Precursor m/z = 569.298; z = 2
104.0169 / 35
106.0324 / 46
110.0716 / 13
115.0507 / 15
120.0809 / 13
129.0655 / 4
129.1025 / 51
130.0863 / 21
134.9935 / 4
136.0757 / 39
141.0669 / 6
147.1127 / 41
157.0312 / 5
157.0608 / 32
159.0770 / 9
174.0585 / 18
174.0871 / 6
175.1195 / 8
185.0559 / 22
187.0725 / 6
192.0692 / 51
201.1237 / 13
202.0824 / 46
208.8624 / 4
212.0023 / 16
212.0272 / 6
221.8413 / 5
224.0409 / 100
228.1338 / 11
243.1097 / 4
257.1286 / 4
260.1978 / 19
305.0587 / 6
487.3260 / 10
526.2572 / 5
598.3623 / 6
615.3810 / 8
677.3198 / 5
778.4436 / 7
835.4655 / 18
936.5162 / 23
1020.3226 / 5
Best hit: SNTGYQNLLK - 0.99
Modified residues: none
Theoretical neutral mass: 1136.5826 Da
Matched intensity: 41%
Backbone bonds with an ion: 7 of 9
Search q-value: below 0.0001
Neutral mass: 1136.581 Da
Stretches of unproven order: S1-N2, N7-L8
Interpreted peaks: 129.10 y1-H2O, 202.08 b2, 147.11 y1, 136.08 Y immonium, 936.52 y8, 185.06 b2-NH3, 130.09 y1-NH3, 260.20 y2, 835.47 y7, 487.33 y4, 615.38 y5, 778.44 y6, 598.36 y5-NH3, 174.09 a2

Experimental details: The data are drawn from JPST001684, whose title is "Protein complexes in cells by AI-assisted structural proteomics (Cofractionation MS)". Organism(s): Bacillus subtilis subsp. subtilis str. 168. Sample details: strain: 168. Digested with trypsin. Note that the instrument was Q Exactive.